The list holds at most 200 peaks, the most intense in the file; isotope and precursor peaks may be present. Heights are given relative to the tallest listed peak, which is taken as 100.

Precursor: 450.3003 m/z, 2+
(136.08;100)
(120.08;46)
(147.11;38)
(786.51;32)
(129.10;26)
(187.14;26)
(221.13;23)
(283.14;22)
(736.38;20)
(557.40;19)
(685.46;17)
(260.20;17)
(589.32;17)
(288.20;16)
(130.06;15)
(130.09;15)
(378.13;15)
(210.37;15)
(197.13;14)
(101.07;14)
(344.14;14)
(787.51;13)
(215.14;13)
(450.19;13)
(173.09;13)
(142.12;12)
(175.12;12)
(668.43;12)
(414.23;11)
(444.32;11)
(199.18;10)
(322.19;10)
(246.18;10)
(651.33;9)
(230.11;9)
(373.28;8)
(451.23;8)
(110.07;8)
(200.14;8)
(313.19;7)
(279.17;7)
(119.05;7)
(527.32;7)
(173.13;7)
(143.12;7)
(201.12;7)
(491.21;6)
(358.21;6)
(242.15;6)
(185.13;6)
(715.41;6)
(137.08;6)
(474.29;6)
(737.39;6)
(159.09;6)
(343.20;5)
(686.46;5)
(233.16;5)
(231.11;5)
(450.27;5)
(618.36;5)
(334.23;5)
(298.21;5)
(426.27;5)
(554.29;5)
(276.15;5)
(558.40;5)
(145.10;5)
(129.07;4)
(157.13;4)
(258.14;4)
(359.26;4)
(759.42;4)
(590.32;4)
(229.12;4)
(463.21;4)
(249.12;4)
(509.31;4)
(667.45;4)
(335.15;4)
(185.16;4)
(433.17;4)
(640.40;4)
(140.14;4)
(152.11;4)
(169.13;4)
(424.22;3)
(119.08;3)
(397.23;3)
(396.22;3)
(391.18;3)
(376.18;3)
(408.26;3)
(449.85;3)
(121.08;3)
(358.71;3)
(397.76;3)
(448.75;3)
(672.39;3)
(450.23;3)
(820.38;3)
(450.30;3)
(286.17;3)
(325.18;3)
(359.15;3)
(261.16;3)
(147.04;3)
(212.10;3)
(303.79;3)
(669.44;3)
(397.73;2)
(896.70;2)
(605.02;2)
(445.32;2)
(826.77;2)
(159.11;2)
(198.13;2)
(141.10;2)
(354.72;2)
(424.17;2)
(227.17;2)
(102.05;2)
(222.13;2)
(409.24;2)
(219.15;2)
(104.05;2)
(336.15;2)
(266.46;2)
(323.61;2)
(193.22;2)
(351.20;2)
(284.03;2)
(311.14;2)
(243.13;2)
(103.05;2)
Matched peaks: 147.11 = y1 +K, 260.20 = y2 +L, 373.28 = y3 +I, 444.32 = y4 +A, 557.40 = y5 +L, 685.46 = y6 +Q, 786.51 = y7 +T, 215.14 = b2 +IT, 343.20 = b3 +Q, 527.32 = b5 +LA, 640.40 = b6 +I, 129.10 = y1-H2O, 130.09 = y1-NH3, 668.43 = y6-NH3, 197.13 = b2-H2O, 325.18 = b3-H2O, 509.31 = b5-H2O, 187.14 = a2, 450.30 = prec^2, 298.21 = internal LAI, 313.19 = internal QLA, 414.23 = internal TQLA, 426.27 = internal QLAI, 101.07 = imm(Q), 198.13 = b2-H2O iso1, 445.32 = y4 iso1, 558.40 = y5 iso1, 669.44 = y6-NH3 iso1, 686.46 = y6 iso1, 787.51 = y7 iso1
Top candidate: ITQLAILK (confidence 0.99)
Mods: none
Mass error: +1.0 ppm
Share of listed intensity explained: 32%
Bonds covered: 7 of 7
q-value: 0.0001
Protein: Coiled-coil domain-containing protein 186-like (LOC116295090, A0A6P8HTB5)
Neutral mass: 898.586 Da

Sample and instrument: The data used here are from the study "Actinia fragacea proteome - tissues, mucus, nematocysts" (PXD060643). Species sampled: Actinia fragacea. Sample conditions: material: nematocysts; extract: SDT buffer protein extract, trypsin digest. Protease: trypsin. Analysis was carried out on Q Exactive HF.